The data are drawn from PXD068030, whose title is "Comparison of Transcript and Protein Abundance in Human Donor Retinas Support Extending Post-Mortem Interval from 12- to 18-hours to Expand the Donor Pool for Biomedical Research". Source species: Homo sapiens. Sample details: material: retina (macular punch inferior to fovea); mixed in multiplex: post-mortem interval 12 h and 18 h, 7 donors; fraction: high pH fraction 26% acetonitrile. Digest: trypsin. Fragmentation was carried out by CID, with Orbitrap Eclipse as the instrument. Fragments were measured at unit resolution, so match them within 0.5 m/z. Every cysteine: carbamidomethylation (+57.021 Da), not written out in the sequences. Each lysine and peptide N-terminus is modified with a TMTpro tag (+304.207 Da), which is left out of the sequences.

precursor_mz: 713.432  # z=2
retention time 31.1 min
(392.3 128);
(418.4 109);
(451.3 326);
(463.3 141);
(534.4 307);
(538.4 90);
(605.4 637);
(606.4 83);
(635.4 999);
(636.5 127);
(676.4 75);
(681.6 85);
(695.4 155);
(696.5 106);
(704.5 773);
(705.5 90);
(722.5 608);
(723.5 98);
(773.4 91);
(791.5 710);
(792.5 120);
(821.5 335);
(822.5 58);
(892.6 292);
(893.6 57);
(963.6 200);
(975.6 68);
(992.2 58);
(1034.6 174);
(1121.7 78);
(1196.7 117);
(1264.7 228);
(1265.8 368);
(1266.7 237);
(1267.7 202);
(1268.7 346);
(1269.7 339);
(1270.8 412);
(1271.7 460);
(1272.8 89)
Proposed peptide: SAAAVSPSK (99%)
Chemical formula: C50[13C]14H110N12[15N]4O19
Backbone bonds with an ion: 8 of 8
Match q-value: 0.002
Protein's organism: Homo sapiens
Neutral mass: 1424.849 Da
Peptide ends: one end was not made by the enzyme
What each peak is: b_1 392.3, y_1 451.3, b_2 463.3, b_3 534.4, y_2 538.4, b_4 605.4, b_4 isotope 606.4, y_3 635.4, y_3 isotope 636.5, a_5 676.4, y_4 722.5, y_4 isotope 723.5, b_6-H2O 773.4, b_6 791.5, b_6 isotope 792.5, y_5 821.5, y_5 isotope 822.5, y_6 892.6, y_6 isotope 893.6, y_7 963.6, b_8 975.6, y_8 1034.6